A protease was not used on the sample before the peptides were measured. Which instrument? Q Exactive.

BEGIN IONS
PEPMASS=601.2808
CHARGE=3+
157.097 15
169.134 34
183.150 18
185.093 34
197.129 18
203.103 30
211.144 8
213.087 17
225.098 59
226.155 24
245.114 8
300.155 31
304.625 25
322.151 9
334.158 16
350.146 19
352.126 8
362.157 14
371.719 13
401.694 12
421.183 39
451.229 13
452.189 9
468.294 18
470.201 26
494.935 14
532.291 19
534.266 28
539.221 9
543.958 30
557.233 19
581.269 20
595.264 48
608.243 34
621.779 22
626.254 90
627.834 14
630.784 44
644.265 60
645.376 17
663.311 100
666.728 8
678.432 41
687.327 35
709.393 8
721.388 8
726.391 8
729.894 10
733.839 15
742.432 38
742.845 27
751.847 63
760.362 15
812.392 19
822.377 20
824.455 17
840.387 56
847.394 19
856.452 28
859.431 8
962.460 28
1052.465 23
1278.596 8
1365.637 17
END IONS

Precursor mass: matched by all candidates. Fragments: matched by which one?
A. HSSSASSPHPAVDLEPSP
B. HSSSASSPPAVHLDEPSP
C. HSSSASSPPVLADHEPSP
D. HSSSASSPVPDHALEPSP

D
In terms of matched b and y ions, the counts are 9 for A, 8 for B, 8 for C and 13 for D.

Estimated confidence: 0.90
Fragment annotation: 203.103 is y2 | 300.155 is y3 | 962.460 is y9 | 225.098 is b2 | 470.201 is b5 | 557.233 is b6 | 644.265 is b7 | 840.387 is b9 | 1052.465 is b11 | 595.264 is b12²⁺ | 630.784 is b13²⁺ | 687.327 is b14²⁺ | 751.847 is b15²⁺ | 185.093 is y2-H2O | 847.394 is y8-H2O | 452.189 is b5-H2O | 539.221 is b6-H2O | 626.254 is b7-H2O | 362.157 is b8-H2O²⁺ | 822.377 is b9-H2O | 621.779 is b13-H2O²⁺ | 742.845 is b15-H2O²⁺ | 812.392 is a9 | 169.134 is internal-PV-CO | 197.129 is internal-PV | 213.087 is internal-PD | 350.146 is internal-PDH | 421.183 is internal-PDHA | 451.229 is internal-HALE | 534.266 is internal-PDHAL | 663.311 is internal-PDHALE